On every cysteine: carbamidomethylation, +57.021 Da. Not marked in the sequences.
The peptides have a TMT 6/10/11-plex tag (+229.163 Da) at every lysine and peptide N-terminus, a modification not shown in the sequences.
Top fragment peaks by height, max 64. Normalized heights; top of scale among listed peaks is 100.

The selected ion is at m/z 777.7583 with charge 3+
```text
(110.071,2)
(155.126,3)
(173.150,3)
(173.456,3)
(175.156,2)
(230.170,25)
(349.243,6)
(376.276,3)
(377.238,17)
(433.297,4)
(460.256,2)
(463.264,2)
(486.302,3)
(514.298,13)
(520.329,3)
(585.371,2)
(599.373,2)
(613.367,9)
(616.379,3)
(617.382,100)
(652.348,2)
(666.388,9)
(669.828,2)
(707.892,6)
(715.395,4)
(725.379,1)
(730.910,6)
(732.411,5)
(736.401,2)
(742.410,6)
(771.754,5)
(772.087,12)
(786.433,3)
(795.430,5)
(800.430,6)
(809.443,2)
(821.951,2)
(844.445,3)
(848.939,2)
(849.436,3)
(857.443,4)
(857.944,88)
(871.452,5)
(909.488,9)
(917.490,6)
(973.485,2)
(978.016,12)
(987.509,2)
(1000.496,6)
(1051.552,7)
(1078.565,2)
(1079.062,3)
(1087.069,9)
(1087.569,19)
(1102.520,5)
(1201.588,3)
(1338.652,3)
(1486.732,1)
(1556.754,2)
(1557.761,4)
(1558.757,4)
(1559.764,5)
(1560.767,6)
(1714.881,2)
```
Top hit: FHVEEEGKGQDPSGK
Estimated probability: 99%
Modified residues: only the fixed ones
Precursor error: +2.4 ppm
Bonds covered: 13 of 14
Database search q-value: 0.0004
Protein's organism: Homo sapiens
Measured neutral mass: 2330.253 Da
Explained peaks:
```text
(110.071,2) [immonium H]
(155.126,3) [?]
(173.150,3) [?]
(173.456,3) [?]
(175.156,2) [?]
(230.170,25) [tag ion]
(349.243,6) [a1]
(376.276,3) [y1]
(377.238,17) [b1]
(433.297,4) [y2]
(460.256,2) [?]
(463.264,2) [?]
(486.302,3) [a2]
(514.298,13) [b2]
(520.329,3) [y3]
(585.371,2) [a3]
(599.373,2) [y4-H2O]
(613.367,9) [b3]
(616.379,3) [?]
(617.382,100) [y4]
(652.348,2) [y14^3+]
(666.388,9) [y9^2+]
(669.828,2) [?]
(707.892,6) [b8^2+]
(715.395,4) [?]
(725.379,1) [?]
(730.910,6) [y10^2+]
(732.411,5) [y5]
(736.401,2) [b9^2+]
(742.410,6) [b4]
(771.754,5) [parent-H2O^3+]
(772.087,12) [parent-NH3^3+]
(786.433,3) [y11-H2O^2+]
(795.430,5) [y11^2+]
(800.430,6) [b10^2+]
(809.443,2) [?]
(821.951,2) [?]
(844.445,3) [?]
(848.939,2) [b11-H2O^2+]
(849.436,3) [b11-NH3^2+]
(857.443,4) [?]
(857.944,88) [b11^2+]
(871.452,5) [b5]
(909.488,9) [y13^2+]
(917.490,6) [y7]
(973.485,2) [?]
(978.016,12) [y14^2+]
(987.509,2) [?]
(1000.496,6) [b6]
(1051.552,7) [?]
(1078.565,2) [?]
(1079.062,3) [?]
(1087.069,9) [?]
(1087.569,19) [?]
(1102.520,5) [?]
(1201.588,3) [?]
(1338.652,3) [?]
(1486.732,1) [?]
(1556.754,2) [?]
(1557.761,4) [?]
(1558.757,4) [?]
(1559.764,5) [?]
(1560.767,6) [?]
(1714.881,2) [b11]
```

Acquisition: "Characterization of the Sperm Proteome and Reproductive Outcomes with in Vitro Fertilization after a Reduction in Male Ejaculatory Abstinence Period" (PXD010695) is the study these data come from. The biological material was derived from Homo sapiens. Sample conditions: material: sperm from semen; clinical group: normal. The peptides come from proteins digested with trypsin. The spectra come from Orbitrap Fusion, and fragmentation was by HCD.